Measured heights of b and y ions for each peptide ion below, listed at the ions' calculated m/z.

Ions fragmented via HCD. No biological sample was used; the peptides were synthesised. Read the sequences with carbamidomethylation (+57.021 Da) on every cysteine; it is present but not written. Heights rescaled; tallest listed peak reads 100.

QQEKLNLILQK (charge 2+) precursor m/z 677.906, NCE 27
147.1128	51	y1
257.1244	28	b2
275.1714	69	y2
386.1670	11	b3
388.2554	100	y3
427.7402	6	b7 2+
484.2822	11	b8 2+
485.3264	14	y8 2+
501.3395	31	y4
514.2620	8	b4
540.8242	9	b9 2+
549.8477	11	y9 2+
604.8535	18	b10 2+
613.8770	10	y10 2+
614.4236	14	y5
627.3461	7	b5
728.4665	45	y6
741.3890	5	b6
841.5505	45	y7
854.4730	8	b7
967.5571	20	b8
969.6455	26	y8
1080.6411	18	b9
1098.6881	50	y9
1208.6997	7	b10
1226.7467	3	y10

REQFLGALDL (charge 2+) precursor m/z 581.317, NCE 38
132.1019	42	y1
247.1288	60	y2
286.1510	6	b2
337.6847	6	b5 2+
360.2129	3	y3
366.1954	6	b6 2+
401.7140	1	b7 2+
414.2096	16	b3
561.2780	44	b4
674.3621	23	b5
731.3835	86	b6
748.4240	1	y7
802.4206	100	b7
915.5047	18	b8
1030.5316	36	b9

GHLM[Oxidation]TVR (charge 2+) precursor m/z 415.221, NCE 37
175.1190	31	y1
195.0876	100	b2
274.1874	6	y2
308.1717	6	b3
375.2350	8	y3
522.2704	5	y4
635.3545	7	y5